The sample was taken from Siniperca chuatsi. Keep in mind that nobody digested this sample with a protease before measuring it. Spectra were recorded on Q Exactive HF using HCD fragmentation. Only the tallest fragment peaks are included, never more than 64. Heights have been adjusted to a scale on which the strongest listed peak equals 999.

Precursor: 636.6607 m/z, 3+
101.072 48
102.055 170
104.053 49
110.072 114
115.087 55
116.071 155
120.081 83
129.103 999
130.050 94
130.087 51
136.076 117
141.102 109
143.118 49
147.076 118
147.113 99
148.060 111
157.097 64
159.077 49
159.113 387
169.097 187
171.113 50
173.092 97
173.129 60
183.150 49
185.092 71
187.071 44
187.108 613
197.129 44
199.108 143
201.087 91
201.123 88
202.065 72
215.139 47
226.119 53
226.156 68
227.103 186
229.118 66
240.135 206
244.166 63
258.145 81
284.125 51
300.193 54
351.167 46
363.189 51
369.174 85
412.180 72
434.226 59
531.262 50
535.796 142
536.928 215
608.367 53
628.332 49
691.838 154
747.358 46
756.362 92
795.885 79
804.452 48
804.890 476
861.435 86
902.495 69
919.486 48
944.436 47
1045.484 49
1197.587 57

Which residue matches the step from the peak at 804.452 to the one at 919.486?
With a residue mass of 115.027, aspartate (D) matches the gap of 115.034.

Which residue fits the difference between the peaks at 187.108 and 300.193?
The spacing of 113.085 matches leucine or isoleucine (L/I), whose residue mass is 113.084.

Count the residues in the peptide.
17 residues in total.

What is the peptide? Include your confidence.
1) SVIPEGQFMDNKKASEK	90%

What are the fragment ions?
immonium Q: 101.072
immonium E: 102.055
immonium M: 104.053
immonium F: 120.081
y_1-H2O: 129.103
y_1-NH3: 130.087
y_1: 147.113
a_2: 159.113
b_2-H2O: 169.097
y_3-H2O^2+: 173.092
b_2: 187.108
y_2-H2O: 258.145
int. PEG: 284.125
b_3: 300.193
y_3: 363.189
int. PEGQ: 412.180
y_4: 434.226
y_14^3+: 536.928
y_12^2+: 691.838
y_13-H2O^2+: 747.358
y_13^2+: 756.362
y_14-H2O^2+: 795.885
y_7: 804.452
y_14^2+: 804.890
y_15^2+: 861.435
y_8: 919.486
y_10: 1197.587